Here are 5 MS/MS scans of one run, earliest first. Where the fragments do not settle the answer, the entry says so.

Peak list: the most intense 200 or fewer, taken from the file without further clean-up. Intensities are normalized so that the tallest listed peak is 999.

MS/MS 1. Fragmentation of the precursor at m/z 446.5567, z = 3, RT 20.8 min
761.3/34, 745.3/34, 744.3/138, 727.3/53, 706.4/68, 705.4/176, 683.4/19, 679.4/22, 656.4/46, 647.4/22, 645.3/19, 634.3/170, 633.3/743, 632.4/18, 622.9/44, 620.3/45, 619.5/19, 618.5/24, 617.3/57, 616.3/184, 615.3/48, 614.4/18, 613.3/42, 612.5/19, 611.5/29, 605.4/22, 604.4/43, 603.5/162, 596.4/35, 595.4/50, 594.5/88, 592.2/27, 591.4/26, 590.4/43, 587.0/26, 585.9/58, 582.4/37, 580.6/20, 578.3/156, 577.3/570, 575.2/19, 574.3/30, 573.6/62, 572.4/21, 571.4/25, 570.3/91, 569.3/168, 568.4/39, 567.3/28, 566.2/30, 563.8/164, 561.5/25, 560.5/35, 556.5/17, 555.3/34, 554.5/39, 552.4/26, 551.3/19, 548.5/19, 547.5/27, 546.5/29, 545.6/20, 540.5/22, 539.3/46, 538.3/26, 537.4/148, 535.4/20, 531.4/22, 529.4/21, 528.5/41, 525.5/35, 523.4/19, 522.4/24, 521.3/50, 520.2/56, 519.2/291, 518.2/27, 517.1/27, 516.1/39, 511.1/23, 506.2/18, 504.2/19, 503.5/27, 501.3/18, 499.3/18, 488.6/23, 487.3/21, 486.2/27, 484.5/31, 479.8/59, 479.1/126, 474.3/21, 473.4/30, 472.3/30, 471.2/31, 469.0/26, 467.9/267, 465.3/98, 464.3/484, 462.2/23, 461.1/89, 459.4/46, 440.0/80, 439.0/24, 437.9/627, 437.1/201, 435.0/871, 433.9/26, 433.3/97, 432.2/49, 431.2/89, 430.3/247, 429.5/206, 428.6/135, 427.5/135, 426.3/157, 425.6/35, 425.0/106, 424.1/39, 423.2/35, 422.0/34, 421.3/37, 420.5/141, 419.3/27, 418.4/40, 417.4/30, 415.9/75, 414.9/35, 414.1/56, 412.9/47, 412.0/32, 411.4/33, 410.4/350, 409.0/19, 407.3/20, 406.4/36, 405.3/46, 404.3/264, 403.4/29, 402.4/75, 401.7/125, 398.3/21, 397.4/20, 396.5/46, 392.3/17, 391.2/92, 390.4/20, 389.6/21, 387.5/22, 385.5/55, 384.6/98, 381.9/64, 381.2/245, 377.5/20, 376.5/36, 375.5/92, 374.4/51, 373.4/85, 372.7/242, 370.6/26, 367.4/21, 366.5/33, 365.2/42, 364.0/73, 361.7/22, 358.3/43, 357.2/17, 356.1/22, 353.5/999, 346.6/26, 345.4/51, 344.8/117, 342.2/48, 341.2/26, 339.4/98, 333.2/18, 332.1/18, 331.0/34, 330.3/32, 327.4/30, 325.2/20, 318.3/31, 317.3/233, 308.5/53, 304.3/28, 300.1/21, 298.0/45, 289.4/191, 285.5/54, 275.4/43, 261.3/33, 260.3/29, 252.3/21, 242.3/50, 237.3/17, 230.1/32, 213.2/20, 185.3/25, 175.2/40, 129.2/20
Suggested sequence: NHIVIQNDN(deam)NR
Assignment confidence: uncertain, 50%
Other candidates: NHIVIQNDNN(deam)R [uncertain, 45%]
Interpreted peaks (top candidate):
- y3, 404.3
- y4, 519.2
- y5, 633.3
- y5^2, 317.3
- y6^2, 381.2
- y7^2, 437.9
- b3, 365.2
- b4, 464.3
- b5, 577.3
- b5^2, 289.4
- b6, 705.4
- b6^2, 353.5
- b7^2, 410.4
- b8^2, 467.9
- y5-NH3, 616.3
- y6-NH3, 744.3
- y3 13C, 405.3
- b4 13C, 465.3
- y4 13C, 520.2
- b5 13C, 578.3
- y5-NH3 13C, 617.3
- y5 13C, 634.3
- b6 13C, 706.4
- y6-NH3 13C, 745.3

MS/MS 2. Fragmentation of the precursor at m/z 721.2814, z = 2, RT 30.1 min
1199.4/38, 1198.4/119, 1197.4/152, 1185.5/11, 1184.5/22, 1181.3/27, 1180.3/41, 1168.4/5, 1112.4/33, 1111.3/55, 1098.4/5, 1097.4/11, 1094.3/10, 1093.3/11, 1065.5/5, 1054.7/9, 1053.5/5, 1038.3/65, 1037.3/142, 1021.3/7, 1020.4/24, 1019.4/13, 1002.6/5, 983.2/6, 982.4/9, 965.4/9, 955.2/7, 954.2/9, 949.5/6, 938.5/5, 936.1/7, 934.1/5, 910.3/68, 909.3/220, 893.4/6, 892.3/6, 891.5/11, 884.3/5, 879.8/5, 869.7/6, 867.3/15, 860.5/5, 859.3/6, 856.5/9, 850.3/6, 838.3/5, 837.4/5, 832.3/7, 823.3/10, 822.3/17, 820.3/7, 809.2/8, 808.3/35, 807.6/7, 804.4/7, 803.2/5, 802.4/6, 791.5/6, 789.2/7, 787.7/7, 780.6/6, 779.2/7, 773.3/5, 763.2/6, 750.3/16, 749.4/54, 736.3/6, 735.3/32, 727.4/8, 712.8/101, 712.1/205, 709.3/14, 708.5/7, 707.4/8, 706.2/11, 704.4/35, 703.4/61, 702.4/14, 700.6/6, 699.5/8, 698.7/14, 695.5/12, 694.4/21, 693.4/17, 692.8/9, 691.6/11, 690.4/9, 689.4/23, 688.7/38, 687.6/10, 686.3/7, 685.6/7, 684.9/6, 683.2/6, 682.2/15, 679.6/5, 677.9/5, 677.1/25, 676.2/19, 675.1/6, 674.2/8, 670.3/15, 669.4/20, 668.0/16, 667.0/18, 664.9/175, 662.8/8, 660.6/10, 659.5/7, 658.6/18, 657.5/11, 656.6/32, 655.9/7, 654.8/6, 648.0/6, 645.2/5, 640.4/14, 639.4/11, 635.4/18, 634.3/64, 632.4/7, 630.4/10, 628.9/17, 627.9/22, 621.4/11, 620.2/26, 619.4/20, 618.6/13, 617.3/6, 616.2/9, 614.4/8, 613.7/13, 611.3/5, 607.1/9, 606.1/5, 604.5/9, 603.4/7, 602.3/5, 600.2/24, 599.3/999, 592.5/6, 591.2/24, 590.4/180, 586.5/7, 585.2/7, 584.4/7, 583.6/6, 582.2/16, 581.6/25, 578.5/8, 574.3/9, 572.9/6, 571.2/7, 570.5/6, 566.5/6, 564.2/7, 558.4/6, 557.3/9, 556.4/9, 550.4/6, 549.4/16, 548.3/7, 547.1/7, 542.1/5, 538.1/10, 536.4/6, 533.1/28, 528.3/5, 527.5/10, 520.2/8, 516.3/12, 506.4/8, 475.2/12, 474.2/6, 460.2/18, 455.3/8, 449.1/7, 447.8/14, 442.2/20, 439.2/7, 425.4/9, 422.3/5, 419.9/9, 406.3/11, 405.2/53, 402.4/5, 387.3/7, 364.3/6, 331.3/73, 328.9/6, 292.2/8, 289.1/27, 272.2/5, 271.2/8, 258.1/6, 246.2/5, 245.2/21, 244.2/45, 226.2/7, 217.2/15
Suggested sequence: LMC(cam)QC(cam)DC(pam)ESPK
Assignment confidence: probable, 90%
Other candidates: none found
Formula: C55H92N16O21S4 | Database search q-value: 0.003
Interpreted peaks:
- y2, 244.2
- y3, 331.3
- y5, 634.3
- y6, 749.4
- y7, 909.3
- y8, 1037.3
- y9, 1197.4
- y9^2, 599.3
- y10^2, 664.9
- b3, 405.2
- b4, 533.1
- b6, 808.3
- b8, 1111.3
- y4-H2O, 442.2
- y8-NH3, 1020.4
- y9-H2O^2, 590.4
- precursor-H2O^2, 712.1
- b3 13C, 406.3
- y5 13C, 635.4
- y6 13C, 750.3
- b6 13C, 809.2
- y7 13C, 910.3
- y8-NH3 13C, 1021.3
- y8 13C, 1038.3
- b8 13C, 1112.4

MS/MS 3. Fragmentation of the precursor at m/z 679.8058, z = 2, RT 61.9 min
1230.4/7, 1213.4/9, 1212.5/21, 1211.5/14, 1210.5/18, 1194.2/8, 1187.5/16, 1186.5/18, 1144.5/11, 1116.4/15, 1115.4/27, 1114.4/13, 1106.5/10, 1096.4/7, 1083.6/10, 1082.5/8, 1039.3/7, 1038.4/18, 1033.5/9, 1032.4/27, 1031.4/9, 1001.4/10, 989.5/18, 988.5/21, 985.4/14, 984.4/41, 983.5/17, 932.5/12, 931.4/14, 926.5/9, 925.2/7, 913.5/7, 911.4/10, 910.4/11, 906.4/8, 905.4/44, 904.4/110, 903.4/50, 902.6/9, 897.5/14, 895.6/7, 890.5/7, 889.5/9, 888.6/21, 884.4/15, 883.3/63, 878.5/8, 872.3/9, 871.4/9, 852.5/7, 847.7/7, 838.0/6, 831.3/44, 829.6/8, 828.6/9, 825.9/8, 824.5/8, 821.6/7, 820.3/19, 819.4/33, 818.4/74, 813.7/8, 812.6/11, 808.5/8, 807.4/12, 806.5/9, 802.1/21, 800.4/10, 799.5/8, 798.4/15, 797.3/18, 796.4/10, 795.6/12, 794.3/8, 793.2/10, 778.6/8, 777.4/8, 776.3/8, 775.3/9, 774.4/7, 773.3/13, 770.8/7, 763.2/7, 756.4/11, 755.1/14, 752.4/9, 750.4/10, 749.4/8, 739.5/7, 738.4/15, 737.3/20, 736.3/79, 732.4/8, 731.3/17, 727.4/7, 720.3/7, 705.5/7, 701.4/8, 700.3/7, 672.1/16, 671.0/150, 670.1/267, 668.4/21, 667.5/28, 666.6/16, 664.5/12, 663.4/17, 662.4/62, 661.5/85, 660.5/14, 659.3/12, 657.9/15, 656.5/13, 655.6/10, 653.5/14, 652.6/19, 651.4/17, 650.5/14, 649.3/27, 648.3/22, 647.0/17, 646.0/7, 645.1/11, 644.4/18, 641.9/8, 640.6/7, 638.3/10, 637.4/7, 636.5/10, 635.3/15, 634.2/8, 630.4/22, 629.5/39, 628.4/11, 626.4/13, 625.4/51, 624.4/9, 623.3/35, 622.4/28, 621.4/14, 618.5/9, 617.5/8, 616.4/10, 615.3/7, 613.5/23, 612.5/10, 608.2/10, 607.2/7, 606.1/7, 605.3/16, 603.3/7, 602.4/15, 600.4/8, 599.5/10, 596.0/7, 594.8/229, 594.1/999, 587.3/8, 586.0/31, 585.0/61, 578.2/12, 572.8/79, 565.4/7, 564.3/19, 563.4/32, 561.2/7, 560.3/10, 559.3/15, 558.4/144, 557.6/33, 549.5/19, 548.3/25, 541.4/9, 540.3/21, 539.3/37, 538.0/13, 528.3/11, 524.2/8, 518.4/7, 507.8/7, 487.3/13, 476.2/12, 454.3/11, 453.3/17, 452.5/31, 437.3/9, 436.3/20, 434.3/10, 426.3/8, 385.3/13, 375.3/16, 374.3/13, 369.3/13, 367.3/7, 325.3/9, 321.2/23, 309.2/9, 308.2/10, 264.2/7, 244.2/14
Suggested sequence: VDC(cam)TFSTNIC(pam)K
Assignment confidence: uncertain, 40%
Other candidates: anything else [uncertain, 60%]
Interpreted peaks:
- y2, 321.2
- y4, 548.3
- y5, 649.3
- y6, 736.3
- y7, 883.3
- y8, 984.4
- y9^2, 572.8
- b5, 623.3
- b10, 1212.5
- b5 13C, 624.4
- y6 13C, 737.3
- y7 13C, 884.4
- y8 13C, 985.4
- b10 13C, 1213.4

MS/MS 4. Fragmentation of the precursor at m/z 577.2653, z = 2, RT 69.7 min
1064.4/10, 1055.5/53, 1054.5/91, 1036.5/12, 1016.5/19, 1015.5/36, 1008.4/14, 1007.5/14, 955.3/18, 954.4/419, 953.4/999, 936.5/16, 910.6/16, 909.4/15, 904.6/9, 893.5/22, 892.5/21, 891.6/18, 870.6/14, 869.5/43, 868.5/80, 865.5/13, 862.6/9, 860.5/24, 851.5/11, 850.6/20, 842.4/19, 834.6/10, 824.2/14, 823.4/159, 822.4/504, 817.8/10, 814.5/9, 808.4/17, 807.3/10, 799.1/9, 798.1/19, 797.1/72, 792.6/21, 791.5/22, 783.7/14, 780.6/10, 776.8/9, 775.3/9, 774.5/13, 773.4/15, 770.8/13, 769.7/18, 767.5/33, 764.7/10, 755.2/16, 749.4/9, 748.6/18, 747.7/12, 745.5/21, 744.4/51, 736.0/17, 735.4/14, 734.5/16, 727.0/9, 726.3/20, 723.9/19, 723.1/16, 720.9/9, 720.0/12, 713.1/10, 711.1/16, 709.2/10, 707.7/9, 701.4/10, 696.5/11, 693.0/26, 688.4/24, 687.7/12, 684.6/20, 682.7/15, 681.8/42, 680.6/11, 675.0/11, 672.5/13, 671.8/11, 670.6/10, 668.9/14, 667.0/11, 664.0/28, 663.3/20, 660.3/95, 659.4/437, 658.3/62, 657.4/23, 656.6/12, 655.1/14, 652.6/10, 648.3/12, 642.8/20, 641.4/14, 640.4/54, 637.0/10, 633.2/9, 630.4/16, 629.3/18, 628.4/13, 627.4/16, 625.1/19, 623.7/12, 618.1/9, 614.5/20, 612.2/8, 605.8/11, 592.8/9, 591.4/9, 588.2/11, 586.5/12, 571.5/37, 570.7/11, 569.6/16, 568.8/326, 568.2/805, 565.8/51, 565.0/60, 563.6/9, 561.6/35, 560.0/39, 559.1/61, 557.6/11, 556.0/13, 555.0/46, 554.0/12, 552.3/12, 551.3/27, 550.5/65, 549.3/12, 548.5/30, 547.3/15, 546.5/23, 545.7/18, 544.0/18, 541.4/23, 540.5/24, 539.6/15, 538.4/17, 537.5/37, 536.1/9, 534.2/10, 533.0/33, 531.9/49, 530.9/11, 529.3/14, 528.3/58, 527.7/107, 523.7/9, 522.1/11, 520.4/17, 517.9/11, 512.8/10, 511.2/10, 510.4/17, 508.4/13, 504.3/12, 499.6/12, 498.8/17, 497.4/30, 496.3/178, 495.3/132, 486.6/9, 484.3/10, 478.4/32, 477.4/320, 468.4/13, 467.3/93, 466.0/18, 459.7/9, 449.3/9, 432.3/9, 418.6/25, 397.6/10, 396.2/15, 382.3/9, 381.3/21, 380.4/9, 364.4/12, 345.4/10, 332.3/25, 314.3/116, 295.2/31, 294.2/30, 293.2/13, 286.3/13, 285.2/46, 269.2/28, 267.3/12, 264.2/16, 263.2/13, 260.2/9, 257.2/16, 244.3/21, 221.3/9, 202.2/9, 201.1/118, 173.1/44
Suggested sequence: VTMYYN(deam)SFK
Assignment confidence: secure, 98%
Other candidates: none found
Formula: C54H76N10O16S | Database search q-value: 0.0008
Interpreted peaks:
- y2, 294.2
- y3, 381.3
- y4, 496.3
- y5, 659.4
- y6, 822.4
- y7, 953.4
- y7^2, 477.4
- y8, 1054.5
- y8^2, 527.7
- b2, 201.1
- b3, 332.3
- b4, 495.3
- b5, 658.3
- b7, 860.5
- b3-H2O, 314.3
- b5-H2O, 640.4
- a2, 173.1
- a4, 467.3
- precursor-H2O^2, 568.2
- y4 13C, 497.4
- y5 13C, 660.3
- y6 13C, 823.4
- y7 13C, 954.4
- y8 13C, 1055.5

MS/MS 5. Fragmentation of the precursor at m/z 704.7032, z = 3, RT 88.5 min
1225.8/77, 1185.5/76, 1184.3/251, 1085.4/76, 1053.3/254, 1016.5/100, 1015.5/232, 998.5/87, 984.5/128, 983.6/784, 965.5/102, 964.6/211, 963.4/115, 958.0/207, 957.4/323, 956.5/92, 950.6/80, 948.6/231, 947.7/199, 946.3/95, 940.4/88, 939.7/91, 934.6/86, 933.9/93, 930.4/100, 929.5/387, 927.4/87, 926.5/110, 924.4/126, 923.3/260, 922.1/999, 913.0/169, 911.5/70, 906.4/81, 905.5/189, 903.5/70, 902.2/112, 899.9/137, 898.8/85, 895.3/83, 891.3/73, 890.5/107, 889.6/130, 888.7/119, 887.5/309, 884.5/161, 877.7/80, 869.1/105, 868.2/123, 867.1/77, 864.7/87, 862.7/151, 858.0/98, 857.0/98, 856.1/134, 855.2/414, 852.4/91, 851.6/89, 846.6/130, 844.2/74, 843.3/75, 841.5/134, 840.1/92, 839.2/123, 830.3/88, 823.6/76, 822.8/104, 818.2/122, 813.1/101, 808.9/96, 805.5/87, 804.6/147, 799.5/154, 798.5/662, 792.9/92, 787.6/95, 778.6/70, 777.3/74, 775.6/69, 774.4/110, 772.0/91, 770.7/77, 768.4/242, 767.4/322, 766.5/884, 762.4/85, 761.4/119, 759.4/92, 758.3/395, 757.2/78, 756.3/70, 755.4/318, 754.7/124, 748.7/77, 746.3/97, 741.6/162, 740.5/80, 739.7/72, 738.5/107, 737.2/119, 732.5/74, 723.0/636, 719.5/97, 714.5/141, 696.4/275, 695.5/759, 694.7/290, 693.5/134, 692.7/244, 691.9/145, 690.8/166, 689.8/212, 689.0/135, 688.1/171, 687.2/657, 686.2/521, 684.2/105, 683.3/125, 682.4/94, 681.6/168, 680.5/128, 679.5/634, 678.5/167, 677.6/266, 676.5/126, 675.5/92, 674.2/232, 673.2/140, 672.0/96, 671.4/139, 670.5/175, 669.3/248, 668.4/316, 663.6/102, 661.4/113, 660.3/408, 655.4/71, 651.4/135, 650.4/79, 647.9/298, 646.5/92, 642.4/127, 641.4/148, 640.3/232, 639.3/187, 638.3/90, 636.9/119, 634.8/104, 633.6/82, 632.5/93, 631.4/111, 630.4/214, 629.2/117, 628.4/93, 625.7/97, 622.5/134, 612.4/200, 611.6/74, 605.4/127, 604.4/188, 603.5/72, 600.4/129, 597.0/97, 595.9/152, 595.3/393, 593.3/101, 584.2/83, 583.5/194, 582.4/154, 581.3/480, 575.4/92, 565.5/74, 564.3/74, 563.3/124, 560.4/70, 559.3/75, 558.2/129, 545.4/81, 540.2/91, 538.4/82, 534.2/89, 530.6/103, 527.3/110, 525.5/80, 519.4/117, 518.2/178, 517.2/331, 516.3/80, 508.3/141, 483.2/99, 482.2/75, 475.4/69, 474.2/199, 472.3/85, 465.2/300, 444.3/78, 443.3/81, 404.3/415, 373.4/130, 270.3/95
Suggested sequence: VVAPTISSPAC(pam)QEQLIDAAK
Assignment confidence: favoured, 75%
Other candidates: anything else [outside chance, 25%]
Interpreted peaks:
- y4, 404.3
- y5, 517.2
- y6, 630.4
- y8, 887.5
- y9, 1015.5
- y10^2, 595.3
- y12^2, 679.5
- y13^2, 723.0
- y14^2, 766.5
- y17^2, 922.1
- y18^2, 957.4
- b3, 270.3
- b6, 581.3
- b7, 668.4
- b8, 755.4
- b9, 852.4
- b12, 1225.8
- b15^2, 798.5
- b16^2, 855.2
- b19^2, 983.6
- b6-H2O, 563.3
- b7-H2O, 650.4
- b17-H2O^2, 903.5
- b6 13C, 582.4
- y6 13C, 631.4
- b8 13C, 756.3
- y8 13C, 888.7
- y9 13C, 1016.5

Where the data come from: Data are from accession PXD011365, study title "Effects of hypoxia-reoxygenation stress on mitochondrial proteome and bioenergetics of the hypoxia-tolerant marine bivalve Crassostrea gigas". The sample under study is from Magallana gigas. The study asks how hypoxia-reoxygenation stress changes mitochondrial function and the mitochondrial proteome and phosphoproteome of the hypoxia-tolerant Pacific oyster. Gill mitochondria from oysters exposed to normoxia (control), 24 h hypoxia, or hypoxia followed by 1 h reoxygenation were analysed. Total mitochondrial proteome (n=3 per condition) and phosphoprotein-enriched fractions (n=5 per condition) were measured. Recorded for this sample: material: gill mitochondria; extract: phosphoprotein-enriched mitochondrial proteins. Digest: trypsin. Fragmentation used: CID. Low-resolution MS/MS; allow 0.5 m/z on fragment masses.